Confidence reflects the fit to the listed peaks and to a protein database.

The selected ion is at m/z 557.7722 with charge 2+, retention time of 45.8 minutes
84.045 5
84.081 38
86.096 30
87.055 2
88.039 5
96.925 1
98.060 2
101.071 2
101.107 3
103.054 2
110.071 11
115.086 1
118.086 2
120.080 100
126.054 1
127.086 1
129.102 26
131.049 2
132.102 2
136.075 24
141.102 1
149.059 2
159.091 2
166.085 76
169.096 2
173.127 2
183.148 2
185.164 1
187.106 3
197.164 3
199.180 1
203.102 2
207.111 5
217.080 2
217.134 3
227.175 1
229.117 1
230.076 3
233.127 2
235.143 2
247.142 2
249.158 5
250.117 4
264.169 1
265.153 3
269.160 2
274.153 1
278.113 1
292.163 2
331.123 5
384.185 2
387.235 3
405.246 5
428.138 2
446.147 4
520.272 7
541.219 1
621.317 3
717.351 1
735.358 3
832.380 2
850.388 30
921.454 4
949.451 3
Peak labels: y_1+ = 166.09, y_2+ = 265.15, b_2+ = 292.16, b_3+ = 405.25, b_4+ = 520.27, b_5+ = 621.32, b_7+ = 735.36, b_8+ = 850.39, b_9+ = 949.45, y_2-H2O+ = 247.14, b_2-H2O+ = 274.15, b_3-H2O+ = 387.24, b_7-H2O+ = 717.35, b_8-H2O+ = 832.38, a_1+ = 101.11, a_2+ = 264.17, DT internal = 217.08, LD internal = 229.12, GGD internal = 230.08, DTGG internal = 331.12, immonium K-NH3 = 84.08, immonium L/I = 86.10, immonium D = 88.04, immonium F = 120.08, immonium Y = 136.08
First choice: KYLDTGGDVF
Certainty: 99%
Chemical formula: C51H75N11O17
Monoisotopic mass: 1113.5342 Da
Error: -3.9 ppm
Share of listed intensity explained: 74%
Backbone bonds with an ion: 7 of 9
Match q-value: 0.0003
Source protein: Intraflagellar transport protein 52 homolog (IFT52, Q9Y366)
Taxon: Homo sapiens
Measured neutral mass: 1113.530 Da

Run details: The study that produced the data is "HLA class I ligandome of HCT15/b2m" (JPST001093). Organism of origin: Homo sapiens. The peptides were measured without protease digestion. MS/MS acquired on Q Exactive.